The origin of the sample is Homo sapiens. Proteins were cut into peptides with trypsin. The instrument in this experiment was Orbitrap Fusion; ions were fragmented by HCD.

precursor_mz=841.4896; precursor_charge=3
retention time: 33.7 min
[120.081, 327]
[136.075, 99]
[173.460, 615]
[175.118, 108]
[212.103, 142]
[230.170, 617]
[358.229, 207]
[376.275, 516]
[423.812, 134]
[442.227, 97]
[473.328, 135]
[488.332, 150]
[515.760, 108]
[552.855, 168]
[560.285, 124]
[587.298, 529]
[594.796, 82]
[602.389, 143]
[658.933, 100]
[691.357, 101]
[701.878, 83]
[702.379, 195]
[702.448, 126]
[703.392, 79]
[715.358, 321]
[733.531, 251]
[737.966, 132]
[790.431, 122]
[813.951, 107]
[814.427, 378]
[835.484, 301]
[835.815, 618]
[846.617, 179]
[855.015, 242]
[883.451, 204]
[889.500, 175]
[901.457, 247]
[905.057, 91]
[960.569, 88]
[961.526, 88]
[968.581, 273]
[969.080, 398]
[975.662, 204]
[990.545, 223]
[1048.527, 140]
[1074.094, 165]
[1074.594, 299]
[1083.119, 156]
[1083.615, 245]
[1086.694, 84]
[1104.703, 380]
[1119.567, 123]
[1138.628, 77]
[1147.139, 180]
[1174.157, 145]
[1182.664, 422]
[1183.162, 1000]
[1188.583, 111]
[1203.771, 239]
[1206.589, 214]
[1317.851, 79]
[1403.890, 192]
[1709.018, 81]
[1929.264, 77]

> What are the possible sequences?
  [TMT6plex]-QNDQVSFASLVEELK[TMT6plex]K[TMT6plex] - 0.99

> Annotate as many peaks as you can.
prec-NH3³⁺ at 835.82 | whole tag at 230.17 | b3 at 587.30 | y1 at 376.28 | y13²⁺ 13C at 969.08 | y5 at 1104.70 | b5 at 814.43 | immonium F at 120.08 | b4 at 715.36 | prec-H2O³⁺ at 835.48 | y15-NH3²⁺ at 1074.59 | y13²⁺ at 968.58 | y2 at 733.53 | b6 at 901.46 | y15²⁺ 13C at 1083.62 | y11²⁺ at 855.02 | y6 at 1203.77 | b9 at 1206.59 | b1 at 358.23 | y4 at 975.66 | b6-H2O at 883.45 | y8 at 1403.89 | y3 at 846.62 | y5²⁺ at 552.86 | b15²⁺ at 1074.09 | y15²⁺ at 1083.12 | y4²⁺ at 488.33 | y6²⁺ at 602.39 | b7 at 1048.53 | y3²⁺ at 423.81 | y9²⁺ at 737.97 | y8²⁺ at 702.45 | b8 at 1119.57 | b9-H2O at 1188.58 | y7²⁺ at 658.93 | y5-H2O at 1086.69 | y11 at 1709.02

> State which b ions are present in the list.
b1, b3, b4, b5, b6, b7, b8, b9 and b15.

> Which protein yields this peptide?
Kinectin (KTN1, Q86UP2), residues 786 to 801.

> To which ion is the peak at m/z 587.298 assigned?
m/z 587.298 is due to b3, that is, the first 3 residues (QND), charge 1+.

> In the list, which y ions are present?
y1, y2, y3, y4, y5, y6, y7, y8, y9, y11, y13 and y15.